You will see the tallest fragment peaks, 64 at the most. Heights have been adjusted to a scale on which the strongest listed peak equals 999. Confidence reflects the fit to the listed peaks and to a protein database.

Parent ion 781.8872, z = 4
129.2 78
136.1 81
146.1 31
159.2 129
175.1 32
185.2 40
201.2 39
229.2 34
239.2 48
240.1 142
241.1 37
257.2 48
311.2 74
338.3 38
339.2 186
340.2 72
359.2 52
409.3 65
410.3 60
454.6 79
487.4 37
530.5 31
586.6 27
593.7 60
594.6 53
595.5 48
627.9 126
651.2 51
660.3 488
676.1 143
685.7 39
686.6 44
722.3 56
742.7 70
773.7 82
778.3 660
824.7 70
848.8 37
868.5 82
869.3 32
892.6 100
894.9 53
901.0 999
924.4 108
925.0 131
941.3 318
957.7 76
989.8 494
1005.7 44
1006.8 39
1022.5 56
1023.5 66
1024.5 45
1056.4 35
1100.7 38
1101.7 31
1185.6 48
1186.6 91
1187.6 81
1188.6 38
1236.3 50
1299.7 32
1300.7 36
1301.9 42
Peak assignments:
mz,ion
136.1,imm. Y
175.1,y1
229.2,a2
239.2,b2-H2O
240.1,b2-NH3
257.2,b2
338.3,b3-H2O
339.2,b3-NH3
359.2,y3
409.3,b4-H2O
487.4,y4
1005.7,y17^2
1023.5,y8
1024.5,y8 M+1
1186.6,y9
1187.6,y9 M+1
1299.7,y10
1300.7,b12
Sequence: QQVAPMDDETGKELVLALYDYQ[Deamidated]EKSPR (90%)
PTMs: deamidation on Q22 | Precursor error: +4.0 ppm | Explained intensity: 17% | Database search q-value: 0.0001 | Observed mass: 3123.520 Da | Order not fixed by the main ion series: V3-T10, G11-K12, E13-A17, D20-E23, S25-P26

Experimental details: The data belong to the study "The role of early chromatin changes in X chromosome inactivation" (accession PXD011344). Derived from Mus musculus. The study examines the order of chromatin and transcription changes during X chromosome loss of activity, induced by doxycycline-driven Xist expression in female mouse embryonic stem cells. To find HDAC3 interaction partners, anti-FLAG immunoprecipitations from endogenously 3xFLAG-tagged HDAC3 cells were compared with untagged parental cells by label-free mass spectrometry, in five replicates each. Protease for the digest: trypsin. Fragmentation: HCD; instrument: Orbitrap Fusion. Fragment tolerance: 0.5 m/z.